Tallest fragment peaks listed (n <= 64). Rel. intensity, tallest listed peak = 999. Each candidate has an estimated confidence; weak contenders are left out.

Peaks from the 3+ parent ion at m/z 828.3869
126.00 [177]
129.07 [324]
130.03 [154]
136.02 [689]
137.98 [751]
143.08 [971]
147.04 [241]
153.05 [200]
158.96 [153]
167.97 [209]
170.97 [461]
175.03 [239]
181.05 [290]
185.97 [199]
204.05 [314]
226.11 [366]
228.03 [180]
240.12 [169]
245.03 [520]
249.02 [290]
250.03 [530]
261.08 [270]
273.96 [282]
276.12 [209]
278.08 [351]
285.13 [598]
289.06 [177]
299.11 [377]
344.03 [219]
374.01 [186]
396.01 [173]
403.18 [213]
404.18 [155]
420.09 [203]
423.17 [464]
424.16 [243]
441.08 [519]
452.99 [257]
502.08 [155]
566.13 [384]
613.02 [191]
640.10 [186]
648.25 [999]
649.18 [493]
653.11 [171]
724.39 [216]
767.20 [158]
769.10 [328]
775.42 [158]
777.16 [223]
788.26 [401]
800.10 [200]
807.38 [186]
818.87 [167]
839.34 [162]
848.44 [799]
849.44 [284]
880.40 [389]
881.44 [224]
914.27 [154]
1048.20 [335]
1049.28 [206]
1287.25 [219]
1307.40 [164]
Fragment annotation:
147.04 → y1
276.12 → y2
423.17 → y3
648.25 → y5
777.16 → y6
914.27 → y7
880.40 → y14^2
170.97 → b2
285.13 → b3
724.39 → b6
129.07 → y1-H2O
153.05 → b2-H2O
143.08 → a2
420.09 → a4
136.02 → immonium Y
649.18 → y5+i
Plausible peptides:
* GLNYYLPM[+15.9949]VEEDEHEPKFEK (prob. 0.99)
Modified residues: oxidation on M8 | Molecular formula: C112H163N25O37S | Precursor mass error: +1.1 ppm | Intensity explained: 34% | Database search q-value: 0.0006 | From protein: Spectrin alpha chain, erythrocytic 1 (SPTA1, P02549) | Precursor neutral mass: 2482.139 Da

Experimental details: The sample originates from Homo sapiens. Sample details: run type: fraction series; material: subcutaneous adipose tissue; fraction: gel slice 1. Digestion enzyme: trypsin. Data acquired on Orbitrap Fusion Lumos. Expect fragment mass errors of up to 0.5 m/z.